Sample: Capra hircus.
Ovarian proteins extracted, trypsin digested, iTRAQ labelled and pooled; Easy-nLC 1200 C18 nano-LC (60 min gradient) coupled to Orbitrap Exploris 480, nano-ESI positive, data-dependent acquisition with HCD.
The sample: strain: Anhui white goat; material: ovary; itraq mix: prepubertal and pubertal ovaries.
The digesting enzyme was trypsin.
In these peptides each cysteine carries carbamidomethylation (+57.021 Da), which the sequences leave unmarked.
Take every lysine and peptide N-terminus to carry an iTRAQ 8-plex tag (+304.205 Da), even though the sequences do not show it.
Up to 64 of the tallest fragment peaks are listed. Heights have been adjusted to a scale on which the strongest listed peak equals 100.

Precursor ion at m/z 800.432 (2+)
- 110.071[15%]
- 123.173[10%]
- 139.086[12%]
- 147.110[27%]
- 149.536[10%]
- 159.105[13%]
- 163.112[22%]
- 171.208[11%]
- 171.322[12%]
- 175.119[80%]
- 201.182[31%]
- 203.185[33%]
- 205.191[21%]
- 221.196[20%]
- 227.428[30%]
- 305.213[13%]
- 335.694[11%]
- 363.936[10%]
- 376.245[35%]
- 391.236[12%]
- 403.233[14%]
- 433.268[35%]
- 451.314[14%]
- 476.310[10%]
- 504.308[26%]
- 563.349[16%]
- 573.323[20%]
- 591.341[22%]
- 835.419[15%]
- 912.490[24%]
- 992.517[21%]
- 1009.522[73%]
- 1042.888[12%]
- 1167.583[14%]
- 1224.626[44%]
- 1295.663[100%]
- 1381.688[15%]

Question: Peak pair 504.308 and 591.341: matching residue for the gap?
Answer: They sit 87.033 apart, and that matches serine (S) (residue mass 87.032).

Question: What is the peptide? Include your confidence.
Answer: AGASPPPVSELDR
Posterior probability: 0.99

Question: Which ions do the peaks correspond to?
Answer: 175.119 (y1), 305.213 (tag ion), 376.245 (b1), 391.236 (PPPV internal), 403.233 (y3), 433.268 (b2), 476.310 (a3), 504.308 (b3), 563.349 (a4), 573.323 (b4-H2O), 591.341 (b4), 912.490 (y8), 992.517 (y9-NH3), 1009.522 (y9), 1167.583 (y11), 1224.626 (y12)

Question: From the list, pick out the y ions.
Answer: y1, y3, y8, y9, y11 and y12.

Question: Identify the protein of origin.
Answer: Transmembrane protein 160 (A0A8C2RFG2), residues 45 to 57 (not unique: other genes encoding it, 1).

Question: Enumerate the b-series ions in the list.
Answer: b1, b2, b3 and b4.